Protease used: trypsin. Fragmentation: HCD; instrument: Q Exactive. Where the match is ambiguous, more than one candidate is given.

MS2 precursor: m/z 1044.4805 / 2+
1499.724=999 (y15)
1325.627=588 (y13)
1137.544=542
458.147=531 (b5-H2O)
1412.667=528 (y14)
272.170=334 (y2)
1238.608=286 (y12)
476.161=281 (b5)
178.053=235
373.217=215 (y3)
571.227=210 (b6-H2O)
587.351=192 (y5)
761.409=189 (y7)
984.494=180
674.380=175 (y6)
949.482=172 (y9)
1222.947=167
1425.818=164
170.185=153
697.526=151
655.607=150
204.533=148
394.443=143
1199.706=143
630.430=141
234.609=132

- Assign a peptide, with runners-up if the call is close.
  DDTGSISSSTSTSTSSLTTPR (99%)

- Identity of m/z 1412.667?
  Identity of m/z 1412.667: y14 - the last 14 residues (SSTSTSTSSLTTPR), charge 1+.

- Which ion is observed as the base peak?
  The ion at m/z 1499.724 is y15, corresponding to the last 15 residues (SSSTSTSTSSLTTPR), charge 1+.

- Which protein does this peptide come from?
  Probable serine/threonine-protein kinase mkcF (mkcF, Q55CE0, Dictyostelium discoideum), residues 76 to 96.

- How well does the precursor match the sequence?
  The calculated value is m/z 1044.4824, and the resulting error is -1.8 ppm.